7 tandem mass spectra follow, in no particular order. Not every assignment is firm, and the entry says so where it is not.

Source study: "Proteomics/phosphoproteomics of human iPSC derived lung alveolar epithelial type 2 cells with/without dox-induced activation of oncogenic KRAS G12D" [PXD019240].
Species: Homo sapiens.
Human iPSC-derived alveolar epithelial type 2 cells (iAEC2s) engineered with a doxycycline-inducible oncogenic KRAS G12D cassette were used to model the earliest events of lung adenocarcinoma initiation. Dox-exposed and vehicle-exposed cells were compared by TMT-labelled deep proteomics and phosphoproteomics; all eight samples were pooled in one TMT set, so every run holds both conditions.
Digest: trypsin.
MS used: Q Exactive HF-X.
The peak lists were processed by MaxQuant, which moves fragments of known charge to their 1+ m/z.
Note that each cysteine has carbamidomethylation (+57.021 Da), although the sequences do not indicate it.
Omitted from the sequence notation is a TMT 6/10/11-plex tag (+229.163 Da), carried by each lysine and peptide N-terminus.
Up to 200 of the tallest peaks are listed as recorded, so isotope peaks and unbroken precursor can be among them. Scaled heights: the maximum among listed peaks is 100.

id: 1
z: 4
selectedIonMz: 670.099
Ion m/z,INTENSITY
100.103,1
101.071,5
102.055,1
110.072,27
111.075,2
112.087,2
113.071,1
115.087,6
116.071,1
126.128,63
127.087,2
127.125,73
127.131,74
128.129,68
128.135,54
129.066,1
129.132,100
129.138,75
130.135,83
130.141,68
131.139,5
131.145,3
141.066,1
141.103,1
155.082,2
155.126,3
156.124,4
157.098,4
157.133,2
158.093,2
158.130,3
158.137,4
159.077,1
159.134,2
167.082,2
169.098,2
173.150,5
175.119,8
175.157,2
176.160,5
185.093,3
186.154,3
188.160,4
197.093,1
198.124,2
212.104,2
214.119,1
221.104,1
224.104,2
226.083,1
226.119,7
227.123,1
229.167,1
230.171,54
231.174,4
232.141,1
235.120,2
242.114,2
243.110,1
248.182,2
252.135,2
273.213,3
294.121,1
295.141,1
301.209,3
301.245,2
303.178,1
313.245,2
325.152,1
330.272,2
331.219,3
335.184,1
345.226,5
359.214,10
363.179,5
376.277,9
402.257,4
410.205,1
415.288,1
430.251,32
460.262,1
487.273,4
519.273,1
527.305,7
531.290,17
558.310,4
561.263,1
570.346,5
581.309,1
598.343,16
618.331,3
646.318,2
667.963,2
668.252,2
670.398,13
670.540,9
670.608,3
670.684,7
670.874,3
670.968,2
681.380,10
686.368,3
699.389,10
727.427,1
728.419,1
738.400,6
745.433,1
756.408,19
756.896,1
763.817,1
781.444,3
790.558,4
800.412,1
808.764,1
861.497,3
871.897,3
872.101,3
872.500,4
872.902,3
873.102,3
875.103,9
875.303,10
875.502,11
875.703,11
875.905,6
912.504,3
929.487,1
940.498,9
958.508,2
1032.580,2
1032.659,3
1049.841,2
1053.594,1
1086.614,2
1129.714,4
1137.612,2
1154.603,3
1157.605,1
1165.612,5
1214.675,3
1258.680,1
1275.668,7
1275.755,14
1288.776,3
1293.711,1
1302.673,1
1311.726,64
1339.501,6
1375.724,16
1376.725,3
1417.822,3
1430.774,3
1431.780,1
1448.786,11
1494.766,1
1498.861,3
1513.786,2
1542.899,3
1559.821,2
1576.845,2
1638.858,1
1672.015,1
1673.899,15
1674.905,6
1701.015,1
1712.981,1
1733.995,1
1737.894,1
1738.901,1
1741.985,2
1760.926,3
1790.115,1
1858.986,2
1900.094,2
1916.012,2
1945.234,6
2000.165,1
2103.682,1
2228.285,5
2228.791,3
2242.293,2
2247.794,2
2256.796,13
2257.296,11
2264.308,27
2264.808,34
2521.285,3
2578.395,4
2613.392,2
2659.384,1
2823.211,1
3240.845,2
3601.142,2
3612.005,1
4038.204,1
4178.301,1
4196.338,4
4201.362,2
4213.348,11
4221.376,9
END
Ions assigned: y1 at 175.119, y2 at 232.141, y3 at 345.226, y5 at 531.290, y6 at 646.318, y10 at 1375.724, y11 2+ at 756.896, y13 at 1737.894, b1 at 359.214, b2 at 430.251, b3 at 527.305, b4 at 598.343, b5 at 699.389, b6 at 756.408, b8 at 940.498, b10 at 1165.612, b11 at 1302.673, y1-NH3 at 158.093, y8-CH4SO at 1086.614, y9-CH4SO at 1214.675, y10-CH4SO at 1311.726, y11-CH4SO at 1448.786, y11-H2O at 1494.766, y12-CH4SO at 1576.845, y13-CH4SO at 1673.899, y14-CH4SO at 1760.926, b5-H2O at 681.380, b6-H2O at 738.400, a1 at 331.219, a2 at 402.257, a4 at 570.346, a6 at 728.419, a8 at 912.504, a10 at 1137.612, GPS-H2O internal at 224.104, GPS internal at 242.114, PQH internal at 363.179, PSPQ internal at 410.205, imm(Q) at 101.071, imm(E) at 102.055, imm(H) at 110.072, imm(R-NH3) at 112.087, whole tag at 230.171, reporter ion at 126.128, reporter ion at 127.125, reporter ion at 127.131, reporter ion at 128.129, reporter ion at 128.135, reporter ion at 129.132, reporter ion at 129.138, reporter ion at 130.135, reporter ion at 130.141, reporter ion at 131.139, reporter ion at 131.145, imm(H) isotope at 111.075, whole tag isotope at 231.174, y10 isotope at 1376.725, y13-CH4SO isotope at 1674.905, y13 isotope at 1738.901
Putative IDs:
1. EAPATGPSPQHPQKM(ox)DGELGR, 0.99
Monoisotopic mass: 2676.3695 Da | Intensity explained: 69% | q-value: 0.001 | Neutral mass: 2676.367 Da | Order not shown by the fragments: P7-S8, P9-Q10, P12-M15, G17-E18

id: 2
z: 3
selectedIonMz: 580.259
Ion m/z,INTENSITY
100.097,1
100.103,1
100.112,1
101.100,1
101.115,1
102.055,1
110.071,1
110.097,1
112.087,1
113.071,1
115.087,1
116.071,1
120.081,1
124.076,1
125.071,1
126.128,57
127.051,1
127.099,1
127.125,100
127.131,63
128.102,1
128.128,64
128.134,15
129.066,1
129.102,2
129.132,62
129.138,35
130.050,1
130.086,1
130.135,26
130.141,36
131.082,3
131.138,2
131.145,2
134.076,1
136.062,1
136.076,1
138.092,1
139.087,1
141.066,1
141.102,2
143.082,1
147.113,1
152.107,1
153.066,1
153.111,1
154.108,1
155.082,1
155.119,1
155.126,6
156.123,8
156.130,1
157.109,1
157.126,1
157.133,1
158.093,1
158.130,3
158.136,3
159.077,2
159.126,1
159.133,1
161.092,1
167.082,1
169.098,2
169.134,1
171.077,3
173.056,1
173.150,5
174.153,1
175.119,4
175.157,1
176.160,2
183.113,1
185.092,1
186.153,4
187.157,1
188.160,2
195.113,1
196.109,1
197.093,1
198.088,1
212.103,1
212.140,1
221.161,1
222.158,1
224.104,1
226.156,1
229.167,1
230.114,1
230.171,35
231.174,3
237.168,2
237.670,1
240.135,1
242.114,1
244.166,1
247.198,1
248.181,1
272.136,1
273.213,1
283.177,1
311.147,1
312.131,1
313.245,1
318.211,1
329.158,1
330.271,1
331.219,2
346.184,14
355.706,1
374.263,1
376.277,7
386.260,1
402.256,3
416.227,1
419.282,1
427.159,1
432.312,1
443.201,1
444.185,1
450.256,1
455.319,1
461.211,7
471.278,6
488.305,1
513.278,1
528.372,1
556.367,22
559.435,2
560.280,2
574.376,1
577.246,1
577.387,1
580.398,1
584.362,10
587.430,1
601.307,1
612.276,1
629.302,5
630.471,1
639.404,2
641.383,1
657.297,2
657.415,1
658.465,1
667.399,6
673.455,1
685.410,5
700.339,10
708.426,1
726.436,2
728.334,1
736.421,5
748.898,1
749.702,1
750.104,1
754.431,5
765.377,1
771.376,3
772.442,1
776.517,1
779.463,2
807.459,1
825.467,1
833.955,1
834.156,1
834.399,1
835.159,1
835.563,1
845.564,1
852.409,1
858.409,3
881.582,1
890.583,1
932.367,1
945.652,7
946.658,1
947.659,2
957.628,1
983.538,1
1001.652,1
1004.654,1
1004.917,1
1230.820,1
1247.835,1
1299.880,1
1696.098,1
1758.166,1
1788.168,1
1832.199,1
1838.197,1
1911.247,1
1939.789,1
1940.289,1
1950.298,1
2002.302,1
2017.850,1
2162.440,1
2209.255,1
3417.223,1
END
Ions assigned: y1 at 175.119, y3 at 346.184, y4 at 461.211, y5 at 560.280, b1 at 331.219, b2 at 402.256, y1-H2O at 157.109, y1-NH3 at 158.093, y2-NH3 at 272.136, y3-NH3 at 329.158, y4-H2O at 443.201, y4-NH3 at 444.185, y6-H3PO4 at 629.302, y7-H3PO4 at 700.339, y8-H3PO4 at 771.376, y9-H3PO4 at 858.409, y11-NH3 2+ at 577.246, b3-H3PO4 at 471.278, b4-H3PO4 at 584.362, b5-H3PO4 at 685.410, b5-H2O at 765.377, b6-H3PO4 at 772.442, b6-H2O at 852.409, a2 at 374.263, SAA-H2O internal at 212.103, SAA internal at 230.114, imm(R-NH3) at 112.087, whole tag at 230.171, reporter ion at 126.128, reporter ion at 127.125, reporter ion at 127.131, reporter ion at 128.128, reporter ion at 128.134, reporter ion at 129.132, reporter ion at 129.138, reporter ion at 130.135, reporter ion at 130.141, reporter ion at 131.138, reporter ion at 131.145, whole tag isotope at 231.174
Putative IDs:
1. TAS(ph)LTSAAS(ph)VDGNR, 0.98
Monoisotopic mass: 1737.7539 Da | Intensity explained: 75% | Neutral mass: 1737.755 Da | Order not shown by the fragments: S3-S9, G12-N13

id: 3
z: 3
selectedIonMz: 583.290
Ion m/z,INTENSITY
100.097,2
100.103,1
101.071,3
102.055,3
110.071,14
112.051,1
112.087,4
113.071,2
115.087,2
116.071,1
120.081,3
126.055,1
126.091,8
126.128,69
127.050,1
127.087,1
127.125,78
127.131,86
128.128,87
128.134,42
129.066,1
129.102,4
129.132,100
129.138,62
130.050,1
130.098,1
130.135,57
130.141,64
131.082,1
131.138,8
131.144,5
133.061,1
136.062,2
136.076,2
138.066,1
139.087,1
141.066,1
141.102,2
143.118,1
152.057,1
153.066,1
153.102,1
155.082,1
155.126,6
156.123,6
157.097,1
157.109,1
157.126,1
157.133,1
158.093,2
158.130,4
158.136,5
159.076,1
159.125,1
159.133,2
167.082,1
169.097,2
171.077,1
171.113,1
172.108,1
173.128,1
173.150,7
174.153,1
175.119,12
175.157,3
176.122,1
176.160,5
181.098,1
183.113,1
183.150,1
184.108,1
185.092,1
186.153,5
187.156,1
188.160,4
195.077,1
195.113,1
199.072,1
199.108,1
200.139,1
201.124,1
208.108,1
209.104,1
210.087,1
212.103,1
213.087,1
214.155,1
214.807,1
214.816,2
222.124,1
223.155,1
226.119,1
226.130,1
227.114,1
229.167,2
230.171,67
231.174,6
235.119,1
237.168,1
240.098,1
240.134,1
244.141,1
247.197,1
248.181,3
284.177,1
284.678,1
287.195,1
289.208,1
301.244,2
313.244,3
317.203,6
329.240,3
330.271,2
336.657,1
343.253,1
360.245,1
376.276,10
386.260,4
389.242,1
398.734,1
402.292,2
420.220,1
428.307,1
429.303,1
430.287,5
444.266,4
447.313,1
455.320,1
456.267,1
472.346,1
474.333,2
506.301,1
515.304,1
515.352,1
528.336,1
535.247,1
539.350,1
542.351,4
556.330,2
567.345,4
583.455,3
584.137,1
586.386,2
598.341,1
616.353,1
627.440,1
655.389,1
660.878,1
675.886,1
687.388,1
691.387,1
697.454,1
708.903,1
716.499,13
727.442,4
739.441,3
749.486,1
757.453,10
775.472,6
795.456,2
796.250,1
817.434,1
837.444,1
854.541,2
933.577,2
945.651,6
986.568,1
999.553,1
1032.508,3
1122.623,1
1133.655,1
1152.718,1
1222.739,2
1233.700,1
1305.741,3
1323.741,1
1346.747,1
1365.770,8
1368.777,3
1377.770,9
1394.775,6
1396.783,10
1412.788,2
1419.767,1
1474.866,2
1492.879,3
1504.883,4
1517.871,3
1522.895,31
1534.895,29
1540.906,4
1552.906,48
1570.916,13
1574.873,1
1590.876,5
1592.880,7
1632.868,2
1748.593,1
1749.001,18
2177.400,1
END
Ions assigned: y1 at 175.119, b1 at 317.203, b2 at 430.287, b3 at 567.345, b3 2+ at 284.177, b5 at 795.456, b6 at 1152.718, y1-H2O at 157.109, y1-NH3 at 158.093, y2-H3PO4 at 244.141, a1 at 289.208, a2 at 402.292, a3 at 539.350, imm(H) at 110.071, imm(R-NH3) at 112.087, whole tag at 230.171, reporter ion at 126.128, reporter ion at 127.125, reporter ion at 127.131, reporter ion at 128.128, reporter ion at 128.134, reporter ion at 129.132, reporter ion at 129.138, reporter ion at 130.135, reporter ion at 130.141, reporter ion at 131.138, reporter ion at 131.144, y1 isotope at 176.122, whole tag isotope at 231.174
Putative IDs:
1. SLHLDKSS(ph)S(ph)R, 0.35
2. SLHLDKS(ph)SS(ph)R, 0.30
3. SLHLDKS(ph)S(ph)SR, 0.20
The peaks do not settle the modification site.
Neutral mass: 1746.848 Da

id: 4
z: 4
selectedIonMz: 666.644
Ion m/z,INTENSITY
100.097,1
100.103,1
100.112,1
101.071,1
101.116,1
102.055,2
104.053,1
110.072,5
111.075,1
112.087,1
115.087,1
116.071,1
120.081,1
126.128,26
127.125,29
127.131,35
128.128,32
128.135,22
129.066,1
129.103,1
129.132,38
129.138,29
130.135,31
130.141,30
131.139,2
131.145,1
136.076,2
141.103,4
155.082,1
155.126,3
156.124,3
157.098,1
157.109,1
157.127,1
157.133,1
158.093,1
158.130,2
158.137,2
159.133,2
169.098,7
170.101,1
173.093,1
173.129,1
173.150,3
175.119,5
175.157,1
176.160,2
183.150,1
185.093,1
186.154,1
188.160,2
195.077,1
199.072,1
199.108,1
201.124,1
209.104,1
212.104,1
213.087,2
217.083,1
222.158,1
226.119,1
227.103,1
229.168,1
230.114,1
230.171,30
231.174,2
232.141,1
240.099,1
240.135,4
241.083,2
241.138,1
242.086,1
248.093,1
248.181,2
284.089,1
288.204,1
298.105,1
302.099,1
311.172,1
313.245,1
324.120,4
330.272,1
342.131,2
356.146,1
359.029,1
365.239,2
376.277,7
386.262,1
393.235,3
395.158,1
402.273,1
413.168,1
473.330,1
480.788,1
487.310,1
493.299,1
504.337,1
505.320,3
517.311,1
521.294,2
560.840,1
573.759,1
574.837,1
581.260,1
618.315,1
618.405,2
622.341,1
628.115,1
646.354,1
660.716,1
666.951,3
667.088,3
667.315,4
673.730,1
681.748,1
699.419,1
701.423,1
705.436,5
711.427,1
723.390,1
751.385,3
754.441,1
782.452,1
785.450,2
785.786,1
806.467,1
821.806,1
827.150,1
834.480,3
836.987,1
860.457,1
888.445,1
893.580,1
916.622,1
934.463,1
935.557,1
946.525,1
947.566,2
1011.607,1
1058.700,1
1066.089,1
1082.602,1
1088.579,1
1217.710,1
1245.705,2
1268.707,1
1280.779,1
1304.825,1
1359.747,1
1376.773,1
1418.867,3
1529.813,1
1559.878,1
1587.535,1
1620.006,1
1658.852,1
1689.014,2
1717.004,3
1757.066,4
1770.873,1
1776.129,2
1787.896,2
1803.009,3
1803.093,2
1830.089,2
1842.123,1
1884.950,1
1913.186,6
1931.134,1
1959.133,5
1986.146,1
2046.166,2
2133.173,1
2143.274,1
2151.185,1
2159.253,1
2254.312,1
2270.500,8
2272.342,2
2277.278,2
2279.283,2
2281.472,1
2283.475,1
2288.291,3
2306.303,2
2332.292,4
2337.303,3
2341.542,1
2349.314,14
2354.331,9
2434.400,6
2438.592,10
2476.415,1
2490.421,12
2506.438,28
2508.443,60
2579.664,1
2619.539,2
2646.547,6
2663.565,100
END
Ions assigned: y1 at 376.277, y2 at 505.320, y3 at 618.405, y4 at 705.436, y5 at 834.480, y6 at 947.566, y7 at 1304.825, y8 at 1418.867, y9 at 1776.129, y10 at 1913.186, y12 at 2143.274, b1 at 393.235, b2 at 521.294, b3 at 622.341, b4 at 751.385, b5 at 888.445, b6 at 1245.705, b7 at 1359.747, b8 at 1717.004, b9 at 1830.089, b10 at 1959.133, b11 at 2046.166, b12 at 2159.253, b13 at 2288.291, y2-H2O at 487.310, y8-NH3 2+ at 701.423, y13-NH3 at 2254.312, a1 at 365.239, a2 at 493.299, a4 at 723.390, a6 at 1217.710, a8 at 1689.014, a10 at 1931.134, precursor at 2663.565, imm(Q) at 101.071, imm(E) at 102.055, imm(H) at 110.072, imm(Y) at 136.076, whole tag at 230.171, reporter ion at 126.128, reporter ion at 127.125, reporter ion at 127.131, reporter ion at 128.128, reporter ion at 128.135, reporter ion at 129.132, reporter ion at 129.138, reporter ion at 130.135, reporter ion at 130.141, reporter ion at 131.139, reporter ion at 131.145, imm(H) isotope at 111.075, whole tag isotope at 231.174
Putative IDs:
1. YQTEHKNKLESLEK, 0.99
Monoisotopic mass: 2662.5465 Da | Intensity explained: 61% | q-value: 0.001 | Neutral mass: 2662.547 Da | Order not shown by the fragments: none

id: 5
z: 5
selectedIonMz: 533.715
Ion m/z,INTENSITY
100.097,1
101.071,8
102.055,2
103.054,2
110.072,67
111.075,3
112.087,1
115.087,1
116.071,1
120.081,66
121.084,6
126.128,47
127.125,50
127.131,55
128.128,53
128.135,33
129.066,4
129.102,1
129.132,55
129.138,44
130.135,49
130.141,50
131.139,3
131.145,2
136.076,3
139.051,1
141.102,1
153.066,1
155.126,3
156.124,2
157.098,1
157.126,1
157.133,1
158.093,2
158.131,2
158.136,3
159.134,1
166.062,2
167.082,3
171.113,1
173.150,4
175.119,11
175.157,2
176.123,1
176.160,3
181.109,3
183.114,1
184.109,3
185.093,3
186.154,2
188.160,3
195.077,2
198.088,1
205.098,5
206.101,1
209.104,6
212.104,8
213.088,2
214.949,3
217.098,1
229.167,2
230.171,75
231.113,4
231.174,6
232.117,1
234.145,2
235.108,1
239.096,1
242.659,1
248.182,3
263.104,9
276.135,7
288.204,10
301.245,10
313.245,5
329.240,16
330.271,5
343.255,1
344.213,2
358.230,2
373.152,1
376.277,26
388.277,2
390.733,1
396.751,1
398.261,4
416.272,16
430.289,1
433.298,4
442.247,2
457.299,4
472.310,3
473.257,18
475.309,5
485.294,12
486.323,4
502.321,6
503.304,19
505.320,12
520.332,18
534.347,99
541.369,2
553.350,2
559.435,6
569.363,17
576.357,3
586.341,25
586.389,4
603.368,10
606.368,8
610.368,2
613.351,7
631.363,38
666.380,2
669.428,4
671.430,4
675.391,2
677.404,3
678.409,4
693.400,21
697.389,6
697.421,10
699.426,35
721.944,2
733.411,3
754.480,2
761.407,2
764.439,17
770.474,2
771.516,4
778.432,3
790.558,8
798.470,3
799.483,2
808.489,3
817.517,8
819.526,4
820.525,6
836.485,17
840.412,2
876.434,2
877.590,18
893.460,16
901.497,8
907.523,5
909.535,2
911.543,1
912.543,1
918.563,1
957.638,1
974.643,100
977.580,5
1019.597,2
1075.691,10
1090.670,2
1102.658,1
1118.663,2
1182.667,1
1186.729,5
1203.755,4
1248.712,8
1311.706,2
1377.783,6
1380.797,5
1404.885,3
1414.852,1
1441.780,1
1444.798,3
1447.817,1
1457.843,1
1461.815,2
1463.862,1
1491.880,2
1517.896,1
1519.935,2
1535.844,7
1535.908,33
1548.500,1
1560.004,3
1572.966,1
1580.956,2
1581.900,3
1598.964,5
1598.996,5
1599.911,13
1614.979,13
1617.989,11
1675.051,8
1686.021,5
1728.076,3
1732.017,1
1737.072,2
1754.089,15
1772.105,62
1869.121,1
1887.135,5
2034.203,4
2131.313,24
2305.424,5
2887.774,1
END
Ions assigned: y1 at 376.277, y3 at 790.558, y4 at 877.590, y5 at 974.643, y6 at 1075.691, y7 at 1203.755, y9 at 1675.051, y10 at 1772.105, y11 at 1887.135, y12 at 2034.203, b1 at 329.240, b2 at 416.272, b3 at 503.304, b4 at 631.363, b5 at 778.432, b6 at 893.460, b9 at 1461.815, y4-H2O 2+ at 430.289, y7-NH3 at 1186.729, y10-H2O at 1754.089, y11-H2O at 1869.121, b2-H2O at 398.261, b3-H2O at 485.294, b4-H2O at 613.351, b5-NH3 at 761.407, b6-NH3 at 876.434, b9-NH3 at 1444.798, a1 at 301.245, a2 at 388.277, a3 at 475.309, a4 at 603.368, PS-CO internal at 157.098, PS-H2O internal at 167.082, PN-CO internal at 184.109, PS internal at 185.093, PN internal at 212.104, DP internal at 213.088, FD-CO internal at 235.108, FD internal at 263.104, QF internal at 276.135, NK internal at 472.310, KQ internal at 486.323, SGK internal at 502.321, PNK internal at 569.363, PNKQ internal at 697.421, PNKQT internal at 798.470, imm(Q) at 101.071, imm(F) at 120.081, whole tag at 230.171, reporter ion at 126.128, reporter ion at 127.125, reporter ion at 127.131, reporter ion at 128.128, reporter ion at 128.135, reporter ion at 129.132, reporter ion at 129.138, reporter ion at 130.135, reporter ion at 130.141, reporter ion at 131.139, reporter ion at 131.145, imm(F) isotope at 121.084, whole tag isotope at 231.174
Putative IDs:
1. VSSQFDPNKQTPSGKK, 0.99
Monoisotopic mass: 2663.5418 Da | Intensity explained: 60% | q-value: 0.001 | Neutral mass: 2663.539 Da | Order not shown by the fragments: N8-K9, G14-K15

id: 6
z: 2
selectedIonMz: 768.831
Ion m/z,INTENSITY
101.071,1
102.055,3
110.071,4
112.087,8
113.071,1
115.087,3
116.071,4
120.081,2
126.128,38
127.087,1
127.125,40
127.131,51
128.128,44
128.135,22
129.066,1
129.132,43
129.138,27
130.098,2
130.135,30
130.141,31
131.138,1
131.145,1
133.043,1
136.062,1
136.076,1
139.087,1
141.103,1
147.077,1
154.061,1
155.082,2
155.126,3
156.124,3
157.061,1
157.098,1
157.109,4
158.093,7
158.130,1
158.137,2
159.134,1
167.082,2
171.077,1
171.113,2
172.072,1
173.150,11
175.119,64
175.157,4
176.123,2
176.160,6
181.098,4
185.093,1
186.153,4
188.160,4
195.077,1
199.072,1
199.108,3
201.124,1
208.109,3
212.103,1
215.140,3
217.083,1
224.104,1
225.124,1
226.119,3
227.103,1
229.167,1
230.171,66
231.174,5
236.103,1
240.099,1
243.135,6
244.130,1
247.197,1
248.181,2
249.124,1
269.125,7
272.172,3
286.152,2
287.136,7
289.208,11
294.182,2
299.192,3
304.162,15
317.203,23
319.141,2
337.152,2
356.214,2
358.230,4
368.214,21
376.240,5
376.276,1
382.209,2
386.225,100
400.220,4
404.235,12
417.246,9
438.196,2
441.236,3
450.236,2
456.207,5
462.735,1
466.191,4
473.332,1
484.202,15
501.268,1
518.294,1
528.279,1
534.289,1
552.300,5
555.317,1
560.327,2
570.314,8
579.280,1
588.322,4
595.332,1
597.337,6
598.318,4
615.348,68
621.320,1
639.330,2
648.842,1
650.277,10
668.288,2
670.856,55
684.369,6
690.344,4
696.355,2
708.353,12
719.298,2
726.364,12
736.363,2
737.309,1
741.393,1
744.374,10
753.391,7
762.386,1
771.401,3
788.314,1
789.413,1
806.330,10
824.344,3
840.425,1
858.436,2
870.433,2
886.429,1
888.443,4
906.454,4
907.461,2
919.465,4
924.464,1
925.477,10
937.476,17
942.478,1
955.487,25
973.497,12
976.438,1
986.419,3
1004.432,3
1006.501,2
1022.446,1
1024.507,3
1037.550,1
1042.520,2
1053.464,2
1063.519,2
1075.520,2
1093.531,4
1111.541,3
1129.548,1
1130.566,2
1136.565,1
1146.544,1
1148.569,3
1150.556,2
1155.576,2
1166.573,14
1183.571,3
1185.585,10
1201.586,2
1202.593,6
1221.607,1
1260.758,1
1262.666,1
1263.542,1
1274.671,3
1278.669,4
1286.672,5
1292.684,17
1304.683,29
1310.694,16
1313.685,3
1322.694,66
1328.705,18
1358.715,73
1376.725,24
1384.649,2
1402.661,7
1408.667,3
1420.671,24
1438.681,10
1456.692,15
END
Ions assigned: y1 at 175.119, y2 at 304.162, y3 at 417.246, y4 at 518.294, y5 at 615.348, y9 at 1053.464, b1 at 317.203, b2 at 484.202, b4 at 668.288, y1-H2O at 157.109, y1-NH3 at 158.093, y2-H2O at 286.152, y2-NH3 at 287.136, y3-NH3 at 400.220, y4-NH3 at 501.268, y5-H2O at 597.337, y5-NH3 at 598.318, y6-H3PO4 at 684.369, y7-H3PO4 at 771.401, y8-H3PO4 at 858.436, y9-H3PO4 at 955.487, b2-H3PO4 at 386.225, b2-H2O at 466.191, b4-H3PO4 at 570.314, b4-H2O at 650.277, b5-H2O at 737.309, b6-H3PO4 at 824.344, b8-H3PO4 at 1022.446, a1 at 289.208, a2 at 456.207, PTLE internal at 441.236, imm(E) at 102.055, imm(R-NH3) at 112.087, whole tag at 230.171, reporter ion at 126.128, reporter ion at 127.125, reporter ion at 127.131, reporter ion at 128.128, reporter ion at 128.135, reporter ion at 129.132, reporter ion at 129.138, reporter ion at 130.135, reporter ion at 130.141, reporter ion at 131.138, reporter ion at 131.145, y1 isotope at 176.123, whole tag isotope at 231.174
Putative IDs:
1. SS(ph)PSSS(ph)PTLER, 0.95
Monoisotopic mass: 1535.6473 Da | Intensity explained: 51% | Neutral mass: 1535.647 Da | Order not shown by the fragments: P3-S4, S5-S6

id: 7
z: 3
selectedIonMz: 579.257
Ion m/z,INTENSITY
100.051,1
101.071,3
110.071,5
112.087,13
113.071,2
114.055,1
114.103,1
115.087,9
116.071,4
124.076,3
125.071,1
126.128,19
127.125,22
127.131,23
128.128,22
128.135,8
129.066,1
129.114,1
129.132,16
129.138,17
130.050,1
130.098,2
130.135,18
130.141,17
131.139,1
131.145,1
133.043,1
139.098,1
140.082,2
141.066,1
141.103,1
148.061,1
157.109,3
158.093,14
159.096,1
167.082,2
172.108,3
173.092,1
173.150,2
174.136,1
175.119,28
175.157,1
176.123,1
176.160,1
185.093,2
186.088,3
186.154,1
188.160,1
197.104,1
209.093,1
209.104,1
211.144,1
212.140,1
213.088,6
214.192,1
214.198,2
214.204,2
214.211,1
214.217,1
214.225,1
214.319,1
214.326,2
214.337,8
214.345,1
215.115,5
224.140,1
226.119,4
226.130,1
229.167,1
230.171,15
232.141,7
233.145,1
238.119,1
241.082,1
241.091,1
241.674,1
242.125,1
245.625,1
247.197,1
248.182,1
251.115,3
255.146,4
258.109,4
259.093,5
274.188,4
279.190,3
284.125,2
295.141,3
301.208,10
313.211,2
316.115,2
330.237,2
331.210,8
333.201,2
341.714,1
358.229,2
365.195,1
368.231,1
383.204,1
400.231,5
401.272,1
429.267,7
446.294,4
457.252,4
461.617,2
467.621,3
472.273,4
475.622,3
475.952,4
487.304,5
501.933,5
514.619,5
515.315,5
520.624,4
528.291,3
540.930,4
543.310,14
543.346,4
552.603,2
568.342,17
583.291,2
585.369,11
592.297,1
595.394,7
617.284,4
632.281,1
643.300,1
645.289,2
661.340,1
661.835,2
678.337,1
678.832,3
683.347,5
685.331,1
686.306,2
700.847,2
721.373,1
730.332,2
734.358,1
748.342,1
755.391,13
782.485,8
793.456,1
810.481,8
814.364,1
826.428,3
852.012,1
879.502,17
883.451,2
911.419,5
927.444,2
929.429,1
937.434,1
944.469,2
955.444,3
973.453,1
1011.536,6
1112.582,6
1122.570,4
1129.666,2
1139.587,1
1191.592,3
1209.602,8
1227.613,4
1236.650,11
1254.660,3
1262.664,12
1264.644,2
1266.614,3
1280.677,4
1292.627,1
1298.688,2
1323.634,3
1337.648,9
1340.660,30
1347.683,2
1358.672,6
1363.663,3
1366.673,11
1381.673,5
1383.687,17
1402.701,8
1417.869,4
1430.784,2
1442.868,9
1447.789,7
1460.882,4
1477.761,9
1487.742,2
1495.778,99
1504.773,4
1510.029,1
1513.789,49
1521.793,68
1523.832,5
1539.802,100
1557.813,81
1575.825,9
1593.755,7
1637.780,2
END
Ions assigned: y1 at 175.119, y2 at 232.141, y3 at 331.210, b1 at 301.208, b2 at 429.267, b3 at 585.369, b4 2+ at 341.714, b5 at 810.481, y1-H2O at 157.109, y1-NH3 at 158.093, y2-NH3 at 215.115, y4-H3PO4 at 400.231, y4-NH3 2+ at 241.091, b3-NH3 at 568.342, b4-NH3 2+ at 333.201, b5-NH3 at 793.456, b6-H3PO4 at 879.502, a2 at 401.272, a5 at 782.485, imm(Q) at 101.071, imm(R-NH3) at 112.087, imm(R) at 129.114, imm(C(cam)) at 133.043, whole tag at 230.171, reporter ion at 126.128, reporter ion at 127.125, reporter ion at 127.131, reporter ion at 128.128, reporter ion at 128.135, reporter ion at 129.132, reporter ion at 129.138, reporter ion at 130.135, reporter ion at 130.141, reporter ion at 131.139, reporter ion at 131.145, y1-NH3 isotope at 159.096, y1 isotope at 176.123, y2 isotope at 233.145
Putative IDs:
1. AQRPQS(ph)CTS(ph)VGR, 0.50
2. AQRPQSCT(ph)S(ph)VGR, 0.30
3. AQRPQS(ph)CT(ph)SVGR, 0.05
The peaks do not settle the modification site.
Neutral mass: 1734.749 Da